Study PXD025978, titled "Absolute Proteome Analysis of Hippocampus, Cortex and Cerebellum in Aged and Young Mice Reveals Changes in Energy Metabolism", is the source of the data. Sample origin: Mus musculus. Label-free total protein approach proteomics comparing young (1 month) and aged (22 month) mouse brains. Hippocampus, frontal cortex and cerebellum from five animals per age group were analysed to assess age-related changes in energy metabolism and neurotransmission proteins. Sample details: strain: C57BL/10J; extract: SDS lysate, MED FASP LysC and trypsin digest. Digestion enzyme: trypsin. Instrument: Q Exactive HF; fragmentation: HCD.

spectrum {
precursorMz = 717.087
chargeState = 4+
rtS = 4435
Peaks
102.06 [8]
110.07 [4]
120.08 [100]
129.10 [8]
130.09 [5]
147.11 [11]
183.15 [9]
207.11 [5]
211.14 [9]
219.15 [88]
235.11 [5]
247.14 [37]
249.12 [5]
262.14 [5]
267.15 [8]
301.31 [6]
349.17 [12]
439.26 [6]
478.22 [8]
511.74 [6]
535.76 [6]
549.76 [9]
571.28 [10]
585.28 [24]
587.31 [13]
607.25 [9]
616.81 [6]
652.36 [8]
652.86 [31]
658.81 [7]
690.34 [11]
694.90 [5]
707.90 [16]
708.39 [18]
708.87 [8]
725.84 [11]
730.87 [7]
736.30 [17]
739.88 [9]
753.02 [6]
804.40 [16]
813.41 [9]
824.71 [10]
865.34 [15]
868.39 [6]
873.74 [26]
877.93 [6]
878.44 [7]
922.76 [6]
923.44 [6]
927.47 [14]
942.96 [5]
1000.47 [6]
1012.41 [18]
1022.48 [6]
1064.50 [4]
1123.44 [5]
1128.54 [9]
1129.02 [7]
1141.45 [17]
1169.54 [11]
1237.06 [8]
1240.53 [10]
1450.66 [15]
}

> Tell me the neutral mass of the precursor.
It is 2864.319 Da, since (m/z − 1.00728) × 4 gives that value.

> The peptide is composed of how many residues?
Its length is 25 residues.

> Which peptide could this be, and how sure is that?
VFFSEGAQANRHAPLVEFEEEESDK
Confidence: high, 99%

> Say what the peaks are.
147.11 = y1+ +K | 262.14 = y2+ +D | 349.17 = y3+ +S | 478.22 = y4+ +E | 607.25 = y5+ +E | 736.30 = y6+ +E | 865.34 = y7+ +E | 1012.41 = y8+ +F | 1141.45 = y9+ +E | 1240.53 = y10+ +V | 1450.66 = y12+ +PL | 725.84 = y12++ | 1000.47 = y17++ | 1064.50 = y18++ +Q | 1128.54 = y20++ +GA | 824.71 = y22+++ +SE | 873.74 = y23+++ +F | 922.76 = y24+++ +F | 247.14 = b2+ +VF | 813.41 = b15++ | 927.47 = b17++ +VE | 129.10 = y1-H2O+ | 130.09 = y1-NH3+ | 1123.44 = y9-H2O+ | 804.40 = b15-H2O++ | 219.15 = a2+ | 183.15 = internal PL-CO | 207.11 = internal FS-CO | 211.14 = internal PL | 235.11 = internal FS | 439.26 = internal PLVE | 102.06 = imm E | 110.07 = imm H | 120.08 = imm F

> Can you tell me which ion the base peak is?
m/z 120.08 is imm F: the immonium ion of phenylalanine.

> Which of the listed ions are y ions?
y1, y2, y3, y4, y5, y6, y7, y8, y9, y10, y12, y17, y18, y20, y22, y23 and y24.

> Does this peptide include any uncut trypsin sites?
Cleavage did not occur after R11; the total is 1.